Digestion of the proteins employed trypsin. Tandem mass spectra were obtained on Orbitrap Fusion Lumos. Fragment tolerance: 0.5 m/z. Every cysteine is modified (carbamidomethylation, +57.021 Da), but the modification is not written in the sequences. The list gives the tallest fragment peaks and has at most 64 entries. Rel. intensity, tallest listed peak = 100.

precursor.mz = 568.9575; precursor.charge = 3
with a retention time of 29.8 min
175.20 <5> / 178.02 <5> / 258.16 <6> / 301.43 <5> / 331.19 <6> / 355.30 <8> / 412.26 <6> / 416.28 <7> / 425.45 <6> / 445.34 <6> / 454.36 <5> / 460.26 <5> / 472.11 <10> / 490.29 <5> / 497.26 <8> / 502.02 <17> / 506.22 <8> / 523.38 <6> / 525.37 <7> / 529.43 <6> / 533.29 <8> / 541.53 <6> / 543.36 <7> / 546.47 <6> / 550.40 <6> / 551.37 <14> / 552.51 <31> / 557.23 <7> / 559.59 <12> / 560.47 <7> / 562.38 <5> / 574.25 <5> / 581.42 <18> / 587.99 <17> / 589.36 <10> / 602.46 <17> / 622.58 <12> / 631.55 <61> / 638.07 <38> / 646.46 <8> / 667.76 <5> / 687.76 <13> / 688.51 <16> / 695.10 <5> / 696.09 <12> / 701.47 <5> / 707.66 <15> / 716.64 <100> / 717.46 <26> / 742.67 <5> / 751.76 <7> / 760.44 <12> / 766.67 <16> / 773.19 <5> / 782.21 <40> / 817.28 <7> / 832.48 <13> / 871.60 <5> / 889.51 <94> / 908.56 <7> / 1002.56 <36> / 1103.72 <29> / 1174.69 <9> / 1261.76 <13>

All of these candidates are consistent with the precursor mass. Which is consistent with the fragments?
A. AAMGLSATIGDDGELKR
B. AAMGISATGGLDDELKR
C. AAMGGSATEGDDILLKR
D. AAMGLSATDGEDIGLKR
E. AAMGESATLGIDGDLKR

Option A: AAMGLSATIGDDGELKR. Series b and y, matched ions: 21 for A, 17 for B, 9 for C, 17 for D and 13 for E.

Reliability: almost certain, 99%
Labelled peaks: 175.20 (y1) | 331.19 (b4) | 445.34 (y8++) | 502.02 (y9++) | 552.51 (y10++ or b12++) | 587.99 (y11++) | 602.46 (y5) | 622.58 (y12-H2O++) | 631.55 (y12++) | 687.76 (y13++) | 707.66 (y14-H2O++) | 716.64 (y14++) | 717.46 (y6) | 782.21 (y15++) | 832.48 (y7) | 871.60 (y8-H2O) | 889.51 (y8) | 1002.56 (y9) | 1103.72 (y10 or b12) | 1174.69 (y11) | 1261.76 (y12)